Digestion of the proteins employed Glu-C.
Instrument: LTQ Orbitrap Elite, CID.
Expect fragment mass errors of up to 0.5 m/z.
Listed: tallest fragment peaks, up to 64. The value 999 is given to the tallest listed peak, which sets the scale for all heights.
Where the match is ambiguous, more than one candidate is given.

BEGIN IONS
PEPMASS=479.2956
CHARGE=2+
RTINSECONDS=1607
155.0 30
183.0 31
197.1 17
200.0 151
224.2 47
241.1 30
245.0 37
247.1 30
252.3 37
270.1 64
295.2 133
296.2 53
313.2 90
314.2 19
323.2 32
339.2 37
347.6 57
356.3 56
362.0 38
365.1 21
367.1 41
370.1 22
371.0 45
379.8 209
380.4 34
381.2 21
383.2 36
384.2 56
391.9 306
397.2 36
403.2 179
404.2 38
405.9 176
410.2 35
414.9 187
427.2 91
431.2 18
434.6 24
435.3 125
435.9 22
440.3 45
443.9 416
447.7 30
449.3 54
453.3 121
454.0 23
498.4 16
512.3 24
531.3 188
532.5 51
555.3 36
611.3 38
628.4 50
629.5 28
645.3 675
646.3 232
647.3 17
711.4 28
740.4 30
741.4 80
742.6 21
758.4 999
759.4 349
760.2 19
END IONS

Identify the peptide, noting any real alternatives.
AKLNKRVE
ID confidence: 99%

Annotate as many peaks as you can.
758.4 (y6), 645.3 (y5), 443.9 (y7(2+)), 759.4 (y6 M+1), 646.3 (y5 M+1), 379.8 (y6(2+)), 531.3 (y4), 403.2 (y3), 405.9 (b7(2+)), 200.0 (b2), 295.2 (b3-18), 427.2 (b4), 313.2 (b3), 741.4 (y6-17), 532.5 (y4 M+1), 404.2 (y3 M+1), 555.3 (b5), 410.2 (b4-17), 183.0 (b2-17), 247.1 (y2), 740.4 (y6-18), 711.4 (b6)